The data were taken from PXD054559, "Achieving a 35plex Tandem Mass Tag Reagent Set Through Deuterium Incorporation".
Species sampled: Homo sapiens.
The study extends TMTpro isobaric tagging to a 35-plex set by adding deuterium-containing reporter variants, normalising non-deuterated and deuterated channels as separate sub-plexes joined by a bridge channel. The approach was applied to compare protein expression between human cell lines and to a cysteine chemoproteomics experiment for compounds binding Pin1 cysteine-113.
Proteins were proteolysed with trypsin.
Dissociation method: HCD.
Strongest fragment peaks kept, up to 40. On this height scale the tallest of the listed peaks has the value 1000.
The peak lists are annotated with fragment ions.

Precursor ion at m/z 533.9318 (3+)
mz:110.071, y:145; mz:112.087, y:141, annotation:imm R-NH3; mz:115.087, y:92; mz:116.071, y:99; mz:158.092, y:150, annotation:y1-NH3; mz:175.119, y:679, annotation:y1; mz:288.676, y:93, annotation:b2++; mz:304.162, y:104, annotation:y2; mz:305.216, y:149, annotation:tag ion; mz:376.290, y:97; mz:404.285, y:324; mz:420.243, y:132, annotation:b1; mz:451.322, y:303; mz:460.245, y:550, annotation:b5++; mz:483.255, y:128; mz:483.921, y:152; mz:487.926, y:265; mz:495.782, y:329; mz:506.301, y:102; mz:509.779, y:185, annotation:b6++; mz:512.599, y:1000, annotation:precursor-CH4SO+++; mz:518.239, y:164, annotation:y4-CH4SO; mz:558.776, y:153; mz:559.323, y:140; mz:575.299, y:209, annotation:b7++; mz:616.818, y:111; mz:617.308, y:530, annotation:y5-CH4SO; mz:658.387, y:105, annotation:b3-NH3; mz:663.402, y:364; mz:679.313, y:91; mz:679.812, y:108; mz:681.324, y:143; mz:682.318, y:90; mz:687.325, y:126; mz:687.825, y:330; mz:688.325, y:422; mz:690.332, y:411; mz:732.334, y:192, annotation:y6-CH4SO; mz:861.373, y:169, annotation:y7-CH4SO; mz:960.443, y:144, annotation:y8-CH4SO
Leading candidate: (tmtpro)-DRVEDVMM(ox)ER, 0.75; or (tmtpro)-DRVEDVM(ox)MER, 0.20
Same sequence; the site is what is uncertain.
Protein's organism: Homo sapiens; Measured neutral mass: 1598.774 Da